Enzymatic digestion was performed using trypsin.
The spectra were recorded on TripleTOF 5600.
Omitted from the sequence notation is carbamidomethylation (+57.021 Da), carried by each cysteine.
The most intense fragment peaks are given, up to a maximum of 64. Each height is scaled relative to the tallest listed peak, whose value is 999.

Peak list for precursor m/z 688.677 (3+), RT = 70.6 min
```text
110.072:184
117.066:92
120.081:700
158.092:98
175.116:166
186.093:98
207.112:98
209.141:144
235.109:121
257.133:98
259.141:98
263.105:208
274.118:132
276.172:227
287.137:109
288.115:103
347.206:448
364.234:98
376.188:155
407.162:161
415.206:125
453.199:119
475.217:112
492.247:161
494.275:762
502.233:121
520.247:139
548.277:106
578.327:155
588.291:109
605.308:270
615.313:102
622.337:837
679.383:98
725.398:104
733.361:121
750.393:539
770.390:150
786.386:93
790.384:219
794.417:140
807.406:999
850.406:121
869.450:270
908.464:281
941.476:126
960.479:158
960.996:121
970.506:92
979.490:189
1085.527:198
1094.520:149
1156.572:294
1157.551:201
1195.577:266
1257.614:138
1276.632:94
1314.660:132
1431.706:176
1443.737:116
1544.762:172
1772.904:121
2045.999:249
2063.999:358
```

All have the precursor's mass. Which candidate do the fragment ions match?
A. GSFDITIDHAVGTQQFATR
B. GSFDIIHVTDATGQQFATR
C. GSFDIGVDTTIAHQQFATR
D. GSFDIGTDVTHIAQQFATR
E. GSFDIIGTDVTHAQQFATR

B (GSFDIIHVTDATGQQFATR). Matched b and y ions per candidate: 14 for A, 23 for B, 11 for C, 11 for D and 12 for E.

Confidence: 0.99
Annotated peaks:
807.406	y7
622.337	y5
494.275	y4
120.081	imm. F
750.393	y6
347.206	y3
1156.572	b11
908.464	y8
605.308	y5-NH3
869.450	b8
1195.577	y11
276.172	y2
790.384	y7-NH3
263.105	int. FD
1085.527	b10
979.490	y9
110.072	imm. H
1431.706	y13
1544.762	y14
175.116	y1
407.162	b4
492.247	a5
960.479	y17(2+)
376.188	int. FDI
770.390	b7
1094.520	y10
520.247	b5
1257.614	b12
274.118	b3-H2O
1314.660	b13
1772.904	y16
733.361	y6-NH3
235.109	int. SF
502.233	b5-H2O
850.406	b16-H2O(2+)
287.137	int. TGQ
615.313	b6-H2O
158.092	y1-NH3
207.112	int. SF-CO
259.141	y2-NH3
364.234	int. IIH
1276.632	y12-H2O
970.506	b9
117.066	a2